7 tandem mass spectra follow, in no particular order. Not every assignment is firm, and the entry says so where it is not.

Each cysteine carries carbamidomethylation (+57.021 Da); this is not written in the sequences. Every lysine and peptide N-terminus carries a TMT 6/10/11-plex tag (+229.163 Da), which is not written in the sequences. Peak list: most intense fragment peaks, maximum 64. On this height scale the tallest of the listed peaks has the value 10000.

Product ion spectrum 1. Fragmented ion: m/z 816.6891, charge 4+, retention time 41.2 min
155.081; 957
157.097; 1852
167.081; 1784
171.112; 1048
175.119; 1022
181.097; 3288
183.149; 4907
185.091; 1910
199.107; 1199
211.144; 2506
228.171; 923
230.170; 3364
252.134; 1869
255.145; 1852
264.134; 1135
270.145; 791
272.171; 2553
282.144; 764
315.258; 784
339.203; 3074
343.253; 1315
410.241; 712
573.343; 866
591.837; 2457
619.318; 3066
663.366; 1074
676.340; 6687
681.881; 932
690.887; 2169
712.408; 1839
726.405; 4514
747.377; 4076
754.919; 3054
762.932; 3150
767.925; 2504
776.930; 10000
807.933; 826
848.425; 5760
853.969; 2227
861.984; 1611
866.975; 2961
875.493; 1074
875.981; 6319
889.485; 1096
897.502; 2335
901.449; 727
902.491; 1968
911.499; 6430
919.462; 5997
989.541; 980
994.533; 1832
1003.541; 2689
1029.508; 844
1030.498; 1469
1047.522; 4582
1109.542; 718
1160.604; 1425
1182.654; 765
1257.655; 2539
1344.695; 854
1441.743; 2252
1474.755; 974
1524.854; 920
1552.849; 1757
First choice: unassigned

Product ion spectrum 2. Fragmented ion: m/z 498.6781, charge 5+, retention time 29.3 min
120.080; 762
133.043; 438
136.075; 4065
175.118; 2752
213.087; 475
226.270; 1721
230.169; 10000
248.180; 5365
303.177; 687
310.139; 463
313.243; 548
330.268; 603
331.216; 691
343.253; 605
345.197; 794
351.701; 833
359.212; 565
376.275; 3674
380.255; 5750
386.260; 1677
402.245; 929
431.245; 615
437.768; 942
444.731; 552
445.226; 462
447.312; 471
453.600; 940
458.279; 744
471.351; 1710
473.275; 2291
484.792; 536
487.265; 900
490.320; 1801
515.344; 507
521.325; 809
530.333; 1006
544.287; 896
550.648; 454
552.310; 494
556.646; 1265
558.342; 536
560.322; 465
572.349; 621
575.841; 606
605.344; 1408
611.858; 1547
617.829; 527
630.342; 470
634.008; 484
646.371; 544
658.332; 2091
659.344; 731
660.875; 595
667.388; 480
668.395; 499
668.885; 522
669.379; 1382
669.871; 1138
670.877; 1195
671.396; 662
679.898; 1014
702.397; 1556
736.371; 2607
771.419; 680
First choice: EGPHTHLKPPDYSVAVQR
Reliability: 0.70
Next best: none close
Matched peaks: y1 (175.118); y2 (303.177); y3 (402.245); y5 (572.349); b1 (359.212); b6^2 (444.731); b8^2 (679.898); b8^3 (453.600); b11^3 (556.646); a1 (331.216); PPD internal (310.139); imm. Y (136.075); whole tag (230.169)

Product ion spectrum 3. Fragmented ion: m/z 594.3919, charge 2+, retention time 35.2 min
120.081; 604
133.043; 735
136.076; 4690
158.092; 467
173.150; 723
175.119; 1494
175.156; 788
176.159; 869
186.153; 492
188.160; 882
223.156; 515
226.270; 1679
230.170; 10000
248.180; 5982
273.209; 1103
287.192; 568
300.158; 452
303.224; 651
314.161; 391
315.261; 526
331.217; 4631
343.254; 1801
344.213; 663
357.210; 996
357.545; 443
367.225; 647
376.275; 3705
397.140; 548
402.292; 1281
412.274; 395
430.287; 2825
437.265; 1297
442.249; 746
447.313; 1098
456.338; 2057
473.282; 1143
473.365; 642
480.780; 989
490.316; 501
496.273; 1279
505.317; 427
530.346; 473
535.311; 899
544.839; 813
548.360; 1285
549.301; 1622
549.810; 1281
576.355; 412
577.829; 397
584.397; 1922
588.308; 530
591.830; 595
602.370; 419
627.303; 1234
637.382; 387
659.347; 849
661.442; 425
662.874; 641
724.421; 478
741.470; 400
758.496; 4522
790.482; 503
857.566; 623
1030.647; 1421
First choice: TVPLTAK
Reliability: 0.95
Next best: none close
Matched peaks: y1 (376.275); y2 (447.313); y3 (548.360); y4 (661.442); y5 (758.496); y6 (857.566); b1 (331.217); b2 (430.287); b5 (741.470); y3-H2O (530.346); b2-H2O (412.274); a1 (303.224); a2 (402.292); whole tag (230.170)

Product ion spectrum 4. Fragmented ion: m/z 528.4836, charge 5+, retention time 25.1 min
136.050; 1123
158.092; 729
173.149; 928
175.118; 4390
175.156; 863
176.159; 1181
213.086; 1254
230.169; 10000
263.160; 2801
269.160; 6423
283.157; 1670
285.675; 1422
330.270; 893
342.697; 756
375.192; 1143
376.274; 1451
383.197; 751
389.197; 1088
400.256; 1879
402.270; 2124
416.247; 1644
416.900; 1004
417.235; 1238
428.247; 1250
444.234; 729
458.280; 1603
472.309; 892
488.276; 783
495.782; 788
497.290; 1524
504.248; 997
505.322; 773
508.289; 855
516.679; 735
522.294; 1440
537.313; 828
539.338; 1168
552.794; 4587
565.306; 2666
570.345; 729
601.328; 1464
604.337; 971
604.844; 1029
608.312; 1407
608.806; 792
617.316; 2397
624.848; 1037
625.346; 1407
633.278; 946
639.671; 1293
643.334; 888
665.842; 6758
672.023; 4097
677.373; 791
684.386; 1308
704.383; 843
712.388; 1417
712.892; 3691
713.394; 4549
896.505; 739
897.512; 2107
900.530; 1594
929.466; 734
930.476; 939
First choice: no peptide assigned

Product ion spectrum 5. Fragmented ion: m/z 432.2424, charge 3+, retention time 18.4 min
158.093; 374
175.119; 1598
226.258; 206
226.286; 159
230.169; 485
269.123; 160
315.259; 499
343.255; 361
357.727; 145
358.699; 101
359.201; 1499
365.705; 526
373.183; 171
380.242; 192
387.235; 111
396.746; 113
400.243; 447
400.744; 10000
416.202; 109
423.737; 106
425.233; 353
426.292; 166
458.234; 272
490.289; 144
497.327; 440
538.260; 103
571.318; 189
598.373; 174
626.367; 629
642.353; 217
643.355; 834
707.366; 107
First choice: no peptide assigned

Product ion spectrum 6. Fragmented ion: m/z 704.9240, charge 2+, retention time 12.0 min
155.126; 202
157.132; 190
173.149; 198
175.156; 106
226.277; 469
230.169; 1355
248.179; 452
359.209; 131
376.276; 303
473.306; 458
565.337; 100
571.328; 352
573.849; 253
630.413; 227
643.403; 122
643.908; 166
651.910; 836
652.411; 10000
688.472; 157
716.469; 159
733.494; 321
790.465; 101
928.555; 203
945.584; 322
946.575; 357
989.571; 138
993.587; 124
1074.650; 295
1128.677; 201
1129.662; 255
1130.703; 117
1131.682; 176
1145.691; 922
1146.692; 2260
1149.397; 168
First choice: unidentified

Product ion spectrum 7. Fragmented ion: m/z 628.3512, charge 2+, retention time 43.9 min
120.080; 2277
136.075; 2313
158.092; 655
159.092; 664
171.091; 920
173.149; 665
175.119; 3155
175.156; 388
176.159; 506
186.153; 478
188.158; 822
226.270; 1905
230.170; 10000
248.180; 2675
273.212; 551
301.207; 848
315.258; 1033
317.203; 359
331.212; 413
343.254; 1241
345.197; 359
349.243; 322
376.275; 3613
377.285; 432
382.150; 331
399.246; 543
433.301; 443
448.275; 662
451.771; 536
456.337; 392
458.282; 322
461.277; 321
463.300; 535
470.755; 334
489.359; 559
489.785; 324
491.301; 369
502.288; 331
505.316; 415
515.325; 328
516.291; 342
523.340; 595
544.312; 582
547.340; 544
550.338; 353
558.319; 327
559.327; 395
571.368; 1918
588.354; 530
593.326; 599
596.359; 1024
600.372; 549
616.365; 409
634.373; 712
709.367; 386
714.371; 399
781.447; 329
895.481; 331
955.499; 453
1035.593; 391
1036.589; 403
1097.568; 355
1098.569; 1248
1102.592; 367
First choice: AFVSFNSVR
Reliability: 0.85
Next best: none close
Matched peaks: y1 (175.119); y6 (709.367); y8 (955.499); b1 (301.207); b2 (448.275); b3 (547.340); b4 (634.373); b5 (781.447); b6 (895.481); y1-NH3 (158.092); b4-H2O (616.365); a1 (273.212); imm. F (120.080); whole tag (230.170)

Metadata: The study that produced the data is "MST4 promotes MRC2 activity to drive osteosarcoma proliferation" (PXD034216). Species sampled: Homo sapiens. Experimental condition: strain: SaOS-2; material: osteosarcoma cells; tmt mix: MST4 overexpression and empty vector control, three replicates each. Digest: trypsin. Measured on Orbitrap Fusion (HCD).